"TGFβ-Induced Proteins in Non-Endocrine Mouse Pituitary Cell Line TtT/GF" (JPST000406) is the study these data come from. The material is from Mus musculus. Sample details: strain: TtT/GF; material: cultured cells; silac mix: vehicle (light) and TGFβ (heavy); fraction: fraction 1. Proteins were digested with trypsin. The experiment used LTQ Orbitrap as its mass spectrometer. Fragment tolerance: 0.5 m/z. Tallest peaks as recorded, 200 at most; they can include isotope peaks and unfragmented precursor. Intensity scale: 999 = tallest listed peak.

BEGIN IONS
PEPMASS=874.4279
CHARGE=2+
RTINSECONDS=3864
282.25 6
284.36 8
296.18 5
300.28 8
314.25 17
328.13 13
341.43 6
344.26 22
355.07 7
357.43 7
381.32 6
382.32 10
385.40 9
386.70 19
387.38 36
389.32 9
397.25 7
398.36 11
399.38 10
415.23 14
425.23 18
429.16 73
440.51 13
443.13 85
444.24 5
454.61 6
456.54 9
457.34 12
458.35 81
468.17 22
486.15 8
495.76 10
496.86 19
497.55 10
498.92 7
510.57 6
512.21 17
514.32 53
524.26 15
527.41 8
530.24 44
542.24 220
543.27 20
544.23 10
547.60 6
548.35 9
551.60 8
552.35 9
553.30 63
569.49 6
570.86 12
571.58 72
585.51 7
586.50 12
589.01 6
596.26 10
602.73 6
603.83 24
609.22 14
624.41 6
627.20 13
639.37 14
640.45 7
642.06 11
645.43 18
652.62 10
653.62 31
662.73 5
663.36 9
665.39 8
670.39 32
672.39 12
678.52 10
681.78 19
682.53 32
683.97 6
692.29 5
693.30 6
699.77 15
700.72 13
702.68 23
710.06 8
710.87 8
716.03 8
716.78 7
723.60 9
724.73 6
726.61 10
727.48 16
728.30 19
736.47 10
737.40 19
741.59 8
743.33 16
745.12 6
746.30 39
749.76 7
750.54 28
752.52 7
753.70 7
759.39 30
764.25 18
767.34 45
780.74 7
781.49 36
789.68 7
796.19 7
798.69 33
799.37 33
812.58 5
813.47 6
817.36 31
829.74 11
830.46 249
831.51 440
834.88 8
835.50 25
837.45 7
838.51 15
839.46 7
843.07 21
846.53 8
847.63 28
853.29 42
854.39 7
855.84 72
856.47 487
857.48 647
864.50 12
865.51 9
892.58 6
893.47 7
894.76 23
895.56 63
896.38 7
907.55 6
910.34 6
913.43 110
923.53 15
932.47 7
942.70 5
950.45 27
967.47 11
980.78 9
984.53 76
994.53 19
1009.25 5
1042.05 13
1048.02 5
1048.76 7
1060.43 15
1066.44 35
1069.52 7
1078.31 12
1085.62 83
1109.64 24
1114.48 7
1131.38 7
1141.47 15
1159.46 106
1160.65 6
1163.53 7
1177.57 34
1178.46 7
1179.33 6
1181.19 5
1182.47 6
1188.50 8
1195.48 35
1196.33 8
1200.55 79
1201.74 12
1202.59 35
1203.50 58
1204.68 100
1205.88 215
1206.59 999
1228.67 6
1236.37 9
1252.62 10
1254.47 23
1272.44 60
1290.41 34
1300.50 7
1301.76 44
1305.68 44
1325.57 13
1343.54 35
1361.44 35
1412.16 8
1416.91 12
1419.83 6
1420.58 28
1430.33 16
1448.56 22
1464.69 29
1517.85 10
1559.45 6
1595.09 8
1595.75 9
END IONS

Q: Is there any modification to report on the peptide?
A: Yes. Modification entry: a heavy SILAC label on K16.

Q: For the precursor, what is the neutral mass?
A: Subtract 1.00728 from the m/z and multiply the result by 2: 1746.841 Da.

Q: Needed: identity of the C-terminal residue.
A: Residue: lysine (K).

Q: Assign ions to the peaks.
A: 553.30 y(5); 781.49 y(7) +VE; 895.56 y(8) +N; 1109.64 y(10) +DV; 1206.59 y(11) +P; 603.83 y(11)(2+); 1305.68 y(12) +V; 443.13 b(4); 542.24 b(5) +V; 1066.44 b(10); 1195.48 b(11) +E; 1464.69 b(14) +GPD; 835.50 b(8)-H2O; 950.45 b(9)-NH3; 1177.57 b(11)-H2O; 514.32 a(5); 444.24 b(4) 13C; 543.27 b(5) 13C; 896.38 y(8) 13C; 1178.46 b(11)-H2O 13C; 1196.33 b(11) 13C

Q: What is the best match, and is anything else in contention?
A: {"VDIDVPDVNVEGPDMK[Label:13C(6)]": "confident"}

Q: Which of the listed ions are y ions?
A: y5, y7, y8, y10, y11 and y12.

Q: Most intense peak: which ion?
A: m/z 1206.59 is identified as y(11), representing the last 11 residues (PDVNVEGPDMK), charge 1+.